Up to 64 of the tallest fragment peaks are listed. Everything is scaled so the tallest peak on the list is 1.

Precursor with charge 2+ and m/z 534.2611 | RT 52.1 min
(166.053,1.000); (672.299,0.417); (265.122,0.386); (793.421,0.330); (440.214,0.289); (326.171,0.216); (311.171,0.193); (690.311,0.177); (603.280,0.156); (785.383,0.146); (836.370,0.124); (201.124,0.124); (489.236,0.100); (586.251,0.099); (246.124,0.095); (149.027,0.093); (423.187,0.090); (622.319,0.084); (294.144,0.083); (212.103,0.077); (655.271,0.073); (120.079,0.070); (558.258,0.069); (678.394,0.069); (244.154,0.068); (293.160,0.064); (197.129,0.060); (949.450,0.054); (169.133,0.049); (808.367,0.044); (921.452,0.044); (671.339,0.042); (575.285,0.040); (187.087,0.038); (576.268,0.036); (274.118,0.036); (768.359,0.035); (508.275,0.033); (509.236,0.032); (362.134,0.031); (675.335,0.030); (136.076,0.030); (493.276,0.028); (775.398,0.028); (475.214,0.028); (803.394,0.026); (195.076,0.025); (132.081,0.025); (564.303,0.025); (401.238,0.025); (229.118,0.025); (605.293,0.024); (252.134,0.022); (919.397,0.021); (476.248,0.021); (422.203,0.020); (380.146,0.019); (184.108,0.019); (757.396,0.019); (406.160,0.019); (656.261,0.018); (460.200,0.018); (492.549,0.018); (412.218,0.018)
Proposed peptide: NPVEYSIVM[+15.9949]
Confidence: firm
Lower-ranked matches: none
Modified residues: oxidation on M9 | Elemental formula: C47H74N10O16S | Calculated monoisotopic mass: 1066.5005 Da | Intensity explained: 70% | Backbone bonds with an ion: 7 of 8 | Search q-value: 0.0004 | Source protein: Sphingomyelin phosphodiesterase 4 (SMPD4, Q9NXE4) | Residues: 115-123 | Neutral mass: 1066.508 Da
Peak assignments:
y1: 166.05
y2: 265.12
b2: 212.10
b3: 311.17
b4: 440.21
b5: 603.28
b6: 690.31
b7: 803.39
y2-64: 201.12
y4-64: 401.24
y5-64: 564.30
b2-17: 195.08
b3-18: 293.16
b3-17: 294.14
b4-18: 422.20
b4-17: 423.19
b5-17: 586.25
b6-18: 672.30
b7-18: 785.38
a2: 184.11
a4: 412.22
a5: 575.29
a7: 775.40
int PV-28: 169.13
int PV: 197.13
int VE: 229.12
int PVE: 326.17
int EYS-18: 362.13
int EYS: 380.15
int PVEY: 489.24
int PVEYS: 576.27
Imm-Y: 136.08

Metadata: Taxon: Homo sapiens. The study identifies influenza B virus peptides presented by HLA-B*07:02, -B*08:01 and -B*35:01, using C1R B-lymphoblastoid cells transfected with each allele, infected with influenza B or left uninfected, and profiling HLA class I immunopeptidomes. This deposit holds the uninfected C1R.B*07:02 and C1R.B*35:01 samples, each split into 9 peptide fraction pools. The sample: strain: C1R.B*35:01; material: B-lymphoblastoid cells; genotype: transfected with HLA-B*35:01; treatment: uninfected; extract: HLA class I peptides immunopurified with W6/32 antibody; fraction: pool 2. The workflow contained no protease digestion step. Acquired on Q Exactive.